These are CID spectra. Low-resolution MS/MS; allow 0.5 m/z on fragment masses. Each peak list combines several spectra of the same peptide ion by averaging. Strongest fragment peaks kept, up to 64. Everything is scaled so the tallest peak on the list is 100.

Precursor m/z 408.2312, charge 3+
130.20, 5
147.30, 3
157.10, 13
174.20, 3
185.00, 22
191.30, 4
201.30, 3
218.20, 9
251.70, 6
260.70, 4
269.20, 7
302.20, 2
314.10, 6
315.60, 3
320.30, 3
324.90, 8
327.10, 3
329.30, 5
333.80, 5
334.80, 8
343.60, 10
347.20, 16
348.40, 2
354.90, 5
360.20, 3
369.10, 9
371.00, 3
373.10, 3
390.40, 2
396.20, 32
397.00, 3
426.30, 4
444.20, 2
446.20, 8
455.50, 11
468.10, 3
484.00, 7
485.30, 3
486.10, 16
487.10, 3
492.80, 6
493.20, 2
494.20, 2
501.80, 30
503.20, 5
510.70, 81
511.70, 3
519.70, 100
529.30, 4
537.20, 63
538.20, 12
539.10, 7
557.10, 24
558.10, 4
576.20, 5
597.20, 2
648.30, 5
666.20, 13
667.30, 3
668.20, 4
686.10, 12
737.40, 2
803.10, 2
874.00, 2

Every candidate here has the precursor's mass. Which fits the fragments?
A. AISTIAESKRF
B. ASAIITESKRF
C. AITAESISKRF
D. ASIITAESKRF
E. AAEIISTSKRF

AISTIAESKRF, option A. Looking at matched b and y ions, we get 14 for A, 9 for B, 10 for C, 11 for D and 5 for E.

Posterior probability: 0.99
Peak labels: a2 (157.10), b2 (185.00), b7 2+ (343.60), y6 2+ (369.10), b4 (373.10), b5 (486.10), b5 iso1 (487.10), y9-H2O 2+ (510.70), y9 2+ (519.70), y4 (537.20), y4 iso1 (538.20), b6 (557.10), b6 iso1 (558.10), y10 2+ (576.20), y5 (666.20), y5 iso1 (667.30), b7-H2O (668.20), b7 (686.10)